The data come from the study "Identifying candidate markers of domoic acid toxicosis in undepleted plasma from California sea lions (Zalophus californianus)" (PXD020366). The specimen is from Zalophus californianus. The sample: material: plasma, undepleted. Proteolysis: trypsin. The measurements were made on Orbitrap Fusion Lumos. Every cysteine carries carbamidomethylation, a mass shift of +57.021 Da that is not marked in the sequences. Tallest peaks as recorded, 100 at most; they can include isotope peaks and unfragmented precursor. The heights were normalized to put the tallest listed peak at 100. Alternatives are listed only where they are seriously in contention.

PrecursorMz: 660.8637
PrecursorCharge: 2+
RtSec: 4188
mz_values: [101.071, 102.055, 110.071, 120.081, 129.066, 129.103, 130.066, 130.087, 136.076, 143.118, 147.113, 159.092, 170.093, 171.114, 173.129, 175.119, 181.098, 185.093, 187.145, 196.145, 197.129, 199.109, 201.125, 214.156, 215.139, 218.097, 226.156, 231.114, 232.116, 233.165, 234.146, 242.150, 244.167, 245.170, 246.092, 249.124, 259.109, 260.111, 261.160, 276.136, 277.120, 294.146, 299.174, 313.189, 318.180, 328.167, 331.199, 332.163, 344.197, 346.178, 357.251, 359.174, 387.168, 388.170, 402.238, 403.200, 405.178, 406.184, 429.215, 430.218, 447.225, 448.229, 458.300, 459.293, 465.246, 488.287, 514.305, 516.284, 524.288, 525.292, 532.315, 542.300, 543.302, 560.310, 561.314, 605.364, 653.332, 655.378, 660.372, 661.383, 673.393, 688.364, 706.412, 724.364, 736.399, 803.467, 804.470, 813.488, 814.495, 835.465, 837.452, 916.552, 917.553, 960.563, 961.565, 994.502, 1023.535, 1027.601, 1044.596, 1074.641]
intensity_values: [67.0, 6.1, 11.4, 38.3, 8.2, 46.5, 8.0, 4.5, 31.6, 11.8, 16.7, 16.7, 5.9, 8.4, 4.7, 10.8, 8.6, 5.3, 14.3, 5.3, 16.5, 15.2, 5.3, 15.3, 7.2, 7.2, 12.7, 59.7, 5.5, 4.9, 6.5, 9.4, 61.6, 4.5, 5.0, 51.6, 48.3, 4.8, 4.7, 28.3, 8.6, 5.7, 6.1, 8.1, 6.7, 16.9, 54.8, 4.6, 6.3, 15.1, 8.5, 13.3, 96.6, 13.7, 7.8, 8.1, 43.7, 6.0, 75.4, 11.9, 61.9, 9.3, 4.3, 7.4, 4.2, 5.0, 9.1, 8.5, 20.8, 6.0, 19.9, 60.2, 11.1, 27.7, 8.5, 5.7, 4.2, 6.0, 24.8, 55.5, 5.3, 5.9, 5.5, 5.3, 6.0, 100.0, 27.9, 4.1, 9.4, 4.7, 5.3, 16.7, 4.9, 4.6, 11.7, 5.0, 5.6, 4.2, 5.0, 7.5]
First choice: EFQIPTFTIPK
ID confidence: very high
Next best: none close
Modified residues: none
Molecular formula: C64H97N13O17
Precursor error: +0.2 ppm
Matched intensity: 49%
From protein: Apolipoprotein B-100 isoform X1 (APOB, A0A6J2FF83)
Residues: 1362-1372
Stretches of unproven order: E1-F2
Interpreted peaks: [(101.071, "Q immonium"), (102.055, "a1"), (120.081, "F immonium"), (129.103, "y1-H2O"), (130.087, "y1-NH3"), (147.113, "y1"), (226.156, "y2-H2O"), (244.167, "y2"), (245.170, "y2 isotope"), (249.124, "a2"), (259.109, "b2-H2O"), (260.111, "b2-H2O isotope"), (277.120, "b2"), (328.167, "internal-PTF-H2O"), (346.178, "internal-PTF"), (357.251, "y3"), (387.168, "b3-H2O"), (388.170, "b3-H2O isotope"), (402.238, "y7++"), (405.178, "b3"), (406.184, "b3 isotope"), (447.225, "internal-PTFT"), (448.229, "internal-PTFT isotope"), (458.300, "y4"), (560.310, "internal-PTFTI"), (561.314, "internal-PTFTI isotope"), (605.364, "y5"), (706.412, "y6"), (803.467, "y7"), (804.470, "y7 isotope"), (916.552, "y8"), (917.553, "y8 isotope")]